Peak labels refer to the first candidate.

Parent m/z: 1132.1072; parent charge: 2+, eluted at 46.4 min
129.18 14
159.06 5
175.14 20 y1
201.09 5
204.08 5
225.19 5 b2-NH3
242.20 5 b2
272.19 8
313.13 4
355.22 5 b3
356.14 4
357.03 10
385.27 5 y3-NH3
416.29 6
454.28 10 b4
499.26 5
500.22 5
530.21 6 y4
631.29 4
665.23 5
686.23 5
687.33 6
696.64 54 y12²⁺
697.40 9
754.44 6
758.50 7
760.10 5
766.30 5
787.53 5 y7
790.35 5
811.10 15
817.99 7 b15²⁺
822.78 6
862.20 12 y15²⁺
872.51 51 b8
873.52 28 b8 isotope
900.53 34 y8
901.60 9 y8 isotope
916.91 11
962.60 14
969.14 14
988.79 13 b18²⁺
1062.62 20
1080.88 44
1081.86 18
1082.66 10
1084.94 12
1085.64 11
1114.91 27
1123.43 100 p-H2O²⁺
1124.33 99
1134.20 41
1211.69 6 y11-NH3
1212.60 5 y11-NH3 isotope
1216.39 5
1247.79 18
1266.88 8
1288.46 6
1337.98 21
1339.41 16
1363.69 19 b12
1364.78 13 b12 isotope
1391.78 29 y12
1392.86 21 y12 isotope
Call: KLLVSSEDYGRDLTGVQNLR
P(correct): 0.99
Chemical formula: C97H163N29O33
Calculated monoisotopic mass: 2262.1968 Da
Precursor error: +1.3 ppm
Explained intensity: 46%
Bond coverage: 11 of 19
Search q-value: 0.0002
Species: Mus musculus
Precursor neutral mass: 2262.200 Da

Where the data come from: The sample is from Mus musculus. Sample details: strain: TX1072 female embryonic stem cell line or derived clone; material: embryonic stem cell nuclear extract; extract: anti-FLAG immunoprecipitation, on-bead digest. The peptides result from digestion with trypsin. Acquisition: HCD on Orbitrap Fusion. Fragments were measured at unit resolution, so match them within 0.5 m/z.